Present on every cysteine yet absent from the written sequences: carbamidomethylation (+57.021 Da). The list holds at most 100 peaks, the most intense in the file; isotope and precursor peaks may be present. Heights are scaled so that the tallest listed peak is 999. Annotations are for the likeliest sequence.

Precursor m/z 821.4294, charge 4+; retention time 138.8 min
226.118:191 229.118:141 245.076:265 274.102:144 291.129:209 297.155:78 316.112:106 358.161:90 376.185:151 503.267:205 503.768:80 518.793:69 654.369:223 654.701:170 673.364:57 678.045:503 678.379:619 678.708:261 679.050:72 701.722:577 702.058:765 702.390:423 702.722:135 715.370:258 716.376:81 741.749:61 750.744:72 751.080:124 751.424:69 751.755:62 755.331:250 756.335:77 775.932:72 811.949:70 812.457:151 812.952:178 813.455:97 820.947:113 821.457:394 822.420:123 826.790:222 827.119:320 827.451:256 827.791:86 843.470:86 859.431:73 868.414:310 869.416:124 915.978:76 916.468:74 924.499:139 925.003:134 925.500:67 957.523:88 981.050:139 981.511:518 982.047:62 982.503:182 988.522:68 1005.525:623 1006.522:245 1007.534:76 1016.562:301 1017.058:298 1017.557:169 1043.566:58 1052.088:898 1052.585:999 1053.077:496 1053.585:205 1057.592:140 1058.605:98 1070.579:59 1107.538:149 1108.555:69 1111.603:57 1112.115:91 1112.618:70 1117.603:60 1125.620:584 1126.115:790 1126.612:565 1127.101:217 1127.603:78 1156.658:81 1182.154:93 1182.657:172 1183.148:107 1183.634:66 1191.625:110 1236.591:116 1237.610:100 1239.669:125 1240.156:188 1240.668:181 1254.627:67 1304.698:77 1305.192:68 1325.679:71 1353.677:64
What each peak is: y3 +SQG 291.129, b10^2+ 518.793, b13^2+ +SLA 654.369, b15^2+ +SR 775.932, b18^2+ +PAE 924.499, b19^2+ +I 981.050, b20^2+ +A 1016.562, b20^3+ 678.045, b21^2+ +A 1052.088, b21^3+ 701.722, b22^2+ +F 1125.620, b22^3+ 750.744, b23^2+ +I 1182.154, b24^2+ +D 1239.669, b24^3+ 826.790, y3-17 274.102, b18-17^2+ 915.978, b21-17^2+ 1043.566, int. DEA 316.112, int. IDE 358.161, int. FID 376.185, b20^3+ M+1 678.379, b20^3+ M+2 678.708, b21^3+ M+1 702.058, b21^3+ M+2 702.390, b21^3+ M+3 702.722, b22^3+ M+1 751.080, b24^3+ M+1 827.119, b24^3+ M+2 827.451, b24^3+ M+3 827.791, b18^2+ M+1 925.003, b18^2+ M+2 925.500, b20^2+ M+1 1017.058, b20^2+ M+2 1017.557, b21^2+ M+1 1052.585, b22^2+ M+1 1126.115, b22^2+ M+2 1126.612, b23^2+ M+1 1182.657
Call: KVITLDASHASLASRPAEIAAFIDEAAATASQG [0.90]
Elemental formula: C142H232N40O49
Calculated mass: 3281.6892 Da
Mass error: -0.2 ppm
Intensity explained: 55%
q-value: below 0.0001
Protein match: AB hydrolase-1 domain-containing protein (Rmet_4957, Q1LDF7)
Position in protein: 200-232
Taxon: Cupriavidus metallidurans
Precursor neutral mass: 3281.688 Da
Residues the ladder does not order: K1-A10, S11-A13, S14-R15, P16-E18, E25-A30, S31-G33

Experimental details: Source species: Cupriavidus metallidurans CH34. Recorded for this sample: medium: Tris-buffered mineral salt medium with sodium gluconate. Peptides were generated by digestion with trypsin. Fragment spectra were generated by HCD and measured on Orbitrap Exploris 480.